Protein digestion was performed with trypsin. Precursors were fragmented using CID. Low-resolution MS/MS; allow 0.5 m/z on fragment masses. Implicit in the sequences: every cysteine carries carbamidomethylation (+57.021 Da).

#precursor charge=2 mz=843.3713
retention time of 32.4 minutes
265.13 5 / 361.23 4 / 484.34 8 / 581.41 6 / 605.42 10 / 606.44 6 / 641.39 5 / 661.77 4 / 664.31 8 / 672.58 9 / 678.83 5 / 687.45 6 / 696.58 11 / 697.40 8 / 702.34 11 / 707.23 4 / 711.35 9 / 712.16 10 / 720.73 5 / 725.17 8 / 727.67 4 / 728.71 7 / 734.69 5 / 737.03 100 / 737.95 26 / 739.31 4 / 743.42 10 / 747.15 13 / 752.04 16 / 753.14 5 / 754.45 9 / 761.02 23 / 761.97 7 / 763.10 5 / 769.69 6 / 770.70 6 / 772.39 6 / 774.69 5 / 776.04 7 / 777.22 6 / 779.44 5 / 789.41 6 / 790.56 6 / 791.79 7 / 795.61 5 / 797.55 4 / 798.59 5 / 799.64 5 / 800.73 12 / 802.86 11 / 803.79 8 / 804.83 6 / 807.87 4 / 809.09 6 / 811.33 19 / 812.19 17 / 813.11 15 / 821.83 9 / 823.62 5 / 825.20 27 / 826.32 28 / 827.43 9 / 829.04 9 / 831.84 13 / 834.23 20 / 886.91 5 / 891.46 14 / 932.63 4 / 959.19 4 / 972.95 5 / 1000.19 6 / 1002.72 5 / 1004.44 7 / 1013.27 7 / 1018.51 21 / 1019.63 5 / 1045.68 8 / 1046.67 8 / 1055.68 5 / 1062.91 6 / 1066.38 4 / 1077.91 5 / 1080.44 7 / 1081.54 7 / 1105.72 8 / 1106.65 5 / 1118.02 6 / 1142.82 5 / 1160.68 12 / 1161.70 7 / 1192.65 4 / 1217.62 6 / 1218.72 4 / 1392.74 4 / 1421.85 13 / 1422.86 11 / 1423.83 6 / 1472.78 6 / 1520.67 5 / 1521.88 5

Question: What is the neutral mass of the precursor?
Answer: Result 1684.728 Da; calc: (m/z − 1.00728) × 2.

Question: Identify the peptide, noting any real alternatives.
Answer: YMTGQTLHIDGGM[+15.9949]VM[+15.9949]
Estimated probability: 0.99

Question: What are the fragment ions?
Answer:
265.13	y2
581.41	b5
641.39	y6
664.31	b6-H2O
696.58	y13++
754.45	y7
761.02	b14++
795.61	b7
834.23	precursor-H2O++
891.46	y8
932.63	b8
1004.44	y9
1045.68	b9
1105.72	y10
1106.65	y10 M+1
1160.68	b10
1161.70	b10 M+1
1217.62	b11
1218.72	b11 M+1
1421.85	b13
1422.86	b13 M+1
1520.67	b14

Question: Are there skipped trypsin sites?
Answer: Missed cleavages: none.

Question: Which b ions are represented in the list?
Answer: b5, b7, b8, b9, b10, b11, b13 and b14.